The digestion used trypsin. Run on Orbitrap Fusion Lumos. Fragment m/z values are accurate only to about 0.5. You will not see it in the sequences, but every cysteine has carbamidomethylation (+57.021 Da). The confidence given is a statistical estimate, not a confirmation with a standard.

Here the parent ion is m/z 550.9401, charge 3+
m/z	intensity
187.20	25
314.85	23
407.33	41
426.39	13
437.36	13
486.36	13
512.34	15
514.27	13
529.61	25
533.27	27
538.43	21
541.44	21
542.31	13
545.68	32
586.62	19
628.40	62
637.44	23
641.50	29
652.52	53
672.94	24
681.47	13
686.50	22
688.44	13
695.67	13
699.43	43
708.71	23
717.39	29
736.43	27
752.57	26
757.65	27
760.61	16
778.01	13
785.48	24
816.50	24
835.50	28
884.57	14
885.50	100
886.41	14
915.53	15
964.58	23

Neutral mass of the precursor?
Taking the proton mass 1.00728 off the m/z and then multiplying by 3 gives 1649.798 Da.

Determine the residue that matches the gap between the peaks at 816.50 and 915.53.
The gap amounts to 99.03; the matching residue is valine (V) at residue mass 99.07.

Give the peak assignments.
m/z 407.33: y3
m/z 538.43: y4
m/z 637.44: y5
m/z 652.52: y11(2+)
m/z 736.43: y6
m/z 752.57: y13(2+)
m/z 816.50: b7
m/z 835.50: y7
m/z 915.53: b8
m/z 964.58: y8

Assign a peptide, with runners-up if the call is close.
M[Oxidation]SIMAHEVVVMPYK, probability 0.95

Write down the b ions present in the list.
b7 and b8.